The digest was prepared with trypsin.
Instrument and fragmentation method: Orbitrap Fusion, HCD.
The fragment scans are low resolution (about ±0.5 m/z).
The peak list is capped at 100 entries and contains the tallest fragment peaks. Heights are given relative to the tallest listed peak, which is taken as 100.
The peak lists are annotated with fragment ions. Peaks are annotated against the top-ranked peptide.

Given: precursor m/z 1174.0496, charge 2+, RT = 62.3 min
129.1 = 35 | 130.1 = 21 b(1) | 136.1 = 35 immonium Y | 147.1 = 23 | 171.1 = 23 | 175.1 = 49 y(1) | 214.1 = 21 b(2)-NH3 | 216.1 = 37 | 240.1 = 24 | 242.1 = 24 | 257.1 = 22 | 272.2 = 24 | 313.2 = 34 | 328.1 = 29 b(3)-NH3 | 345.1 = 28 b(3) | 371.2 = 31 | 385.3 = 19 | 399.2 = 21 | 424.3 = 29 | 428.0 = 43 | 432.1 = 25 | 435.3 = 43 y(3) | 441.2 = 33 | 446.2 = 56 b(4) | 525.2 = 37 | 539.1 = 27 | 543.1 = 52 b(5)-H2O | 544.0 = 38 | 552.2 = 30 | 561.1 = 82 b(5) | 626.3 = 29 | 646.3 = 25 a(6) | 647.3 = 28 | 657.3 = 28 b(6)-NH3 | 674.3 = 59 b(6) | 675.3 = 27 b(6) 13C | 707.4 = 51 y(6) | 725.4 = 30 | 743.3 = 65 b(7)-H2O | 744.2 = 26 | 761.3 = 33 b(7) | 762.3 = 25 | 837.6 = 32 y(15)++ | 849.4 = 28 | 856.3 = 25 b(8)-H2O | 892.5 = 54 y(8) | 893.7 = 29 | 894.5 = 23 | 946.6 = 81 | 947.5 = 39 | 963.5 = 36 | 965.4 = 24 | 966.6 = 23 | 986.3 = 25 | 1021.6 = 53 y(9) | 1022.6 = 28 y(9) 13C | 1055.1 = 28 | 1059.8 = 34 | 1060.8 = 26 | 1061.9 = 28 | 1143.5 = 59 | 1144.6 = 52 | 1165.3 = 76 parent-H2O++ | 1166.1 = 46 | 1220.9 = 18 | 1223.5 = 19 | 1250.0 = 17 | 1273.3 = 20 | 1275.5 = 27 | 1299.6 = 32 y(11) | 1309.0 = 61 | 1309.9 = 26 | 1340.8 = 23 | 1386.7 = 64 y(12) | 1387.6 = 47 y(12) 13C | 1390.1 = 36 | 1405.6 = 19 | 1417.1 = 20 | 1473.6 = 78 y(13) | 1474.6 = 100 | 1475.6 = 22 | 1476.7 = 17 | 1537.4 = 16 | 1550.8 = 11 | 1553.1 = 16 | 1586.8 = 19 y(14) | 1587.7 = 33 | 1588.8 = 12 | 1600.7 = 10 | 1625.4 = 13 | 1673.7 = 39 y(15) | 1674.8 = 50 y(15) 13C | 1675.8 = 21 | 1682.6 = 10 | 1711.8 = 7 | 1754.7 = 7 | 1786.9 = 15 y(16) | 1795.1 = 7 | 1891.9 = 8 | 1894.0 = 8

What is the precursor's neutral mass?
The value is 2346.085 Da, the product of (m/z − 1.00728) and 2.

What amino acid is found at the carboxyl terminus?
The residue is arginine (R).

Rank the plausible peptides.
(+42.01)-STNTDLSLSSYDEGQGSKFIR
Confidence: 90%

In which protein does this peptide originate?
HIG1 domain family member 1A, mitochondrial (Higd1a, Q9JLR9), residues 2 to 22.